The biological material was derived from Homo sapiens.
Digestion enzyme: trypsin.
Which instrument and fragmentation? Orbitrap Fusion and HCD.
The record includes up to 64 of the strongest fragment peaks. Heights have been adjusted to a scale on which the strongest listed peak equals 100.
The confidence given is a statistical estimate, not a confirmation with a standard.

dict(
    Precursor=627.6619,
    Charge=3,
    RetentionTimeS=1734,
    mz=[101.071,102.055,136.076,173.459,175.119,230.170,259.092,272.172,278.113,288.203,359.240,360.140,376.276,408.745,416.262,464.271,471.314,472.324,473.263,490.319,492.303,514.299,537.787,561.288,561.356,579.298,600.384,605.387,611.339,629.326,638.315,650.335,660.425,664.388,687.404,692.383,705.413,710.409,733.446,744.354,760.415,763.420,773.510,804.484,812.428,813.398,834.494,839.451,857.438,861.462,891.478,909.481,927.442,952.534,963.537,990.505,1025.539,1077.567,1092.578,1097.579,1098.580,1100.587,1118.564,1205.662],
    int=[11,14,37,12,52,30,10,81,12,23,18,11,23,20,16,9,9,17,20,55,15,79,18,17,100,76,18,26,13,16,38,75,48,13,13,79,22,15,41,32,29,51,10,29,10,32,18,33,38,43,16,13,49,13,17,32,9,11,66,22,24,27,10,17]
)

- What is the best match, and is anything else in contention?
  [TMT6plex]-DFSLAQETC[Carbamidomethyl]QLAIR
Reliability: confident, 99%
Other possibilities: none

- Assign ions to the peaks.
  175.119 = y1; 288.203 = y2; 359.240 = y3; 472.324 = y4; 600.384 = y5; 760.415 = y6; 861.462 = y7; 990.505 = y8; 1118.564 = y9; 579.298 = b3; 692.383 = b4; 763.420 = b5; 891.478 = b6; 561.288 = b3-H2O; 464.271 = a2; 664.388 = a4; 101.071 = imm Q; 102.055 = imm E; 230.170 = tag ion

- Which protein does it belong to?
  Outer dynein arm-docking complex subunit 2 (ODAD2, Q5T2S8), residues 478 to 491.

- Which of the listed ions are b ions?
  b3, b4, b5 and b6.

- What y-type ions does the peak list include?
  y1, y2, y3, y4, y5, y6, y7, y8 and y9.